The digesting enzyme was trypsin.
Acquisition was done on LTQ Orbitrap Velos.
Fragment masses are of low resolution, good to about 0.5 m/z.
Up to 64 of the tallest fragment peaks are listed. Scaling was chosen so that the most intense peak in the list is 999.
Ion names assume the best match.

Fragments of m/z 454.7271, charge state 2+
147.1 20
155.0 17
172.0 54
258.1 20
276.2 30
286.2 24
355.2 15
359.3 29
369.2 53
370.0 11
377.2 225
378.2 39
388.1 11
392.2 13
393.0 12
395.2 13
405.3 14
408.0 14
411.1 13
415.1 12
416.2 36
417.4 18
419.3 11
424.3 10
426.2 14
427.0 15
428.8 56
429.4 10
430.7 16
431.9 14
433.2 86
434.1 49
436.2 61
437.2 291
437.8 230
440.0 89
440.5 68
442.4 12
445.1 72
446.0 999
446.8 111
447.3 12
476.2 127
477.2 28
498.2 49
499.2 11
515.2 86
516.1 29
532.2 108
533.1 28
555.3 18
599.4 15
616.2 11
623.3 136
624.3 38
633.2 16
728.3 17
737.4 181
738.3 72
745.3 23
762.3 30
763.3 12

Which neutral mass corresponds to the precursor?
Using (m/z − 1.00728) × 2, the mass is 907.440 Da.

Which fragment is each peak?
b2 (172.0); y2 (276.2); b3 (286.2); y6^2 (369.2); y3 (377.2); y3 isotope (378.2); b4-NH3 (416.2); b4 (433.2); prec-H2O^2 (446.0); y4 (476.2); y4 isotope (477.2); b5-NH3 (515.2); b5-NH3 isotope (516.1); b5 (532.2); b5 isotope (533.1); y5 (623.3); y5 isotope (624.3); y6 (737.4); y6 isotope (738.3); b7-NH3 (745.3); b7 (762.3); b7 isotope (763.3)

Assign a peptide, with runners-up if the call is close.
GNNFVTEK
Assignment confidence: secure

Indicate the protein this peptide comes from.
Protein AMBP (AMBP, P02760), residues 268 to 275.

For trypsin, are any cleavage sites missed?
Missed cleavages: none.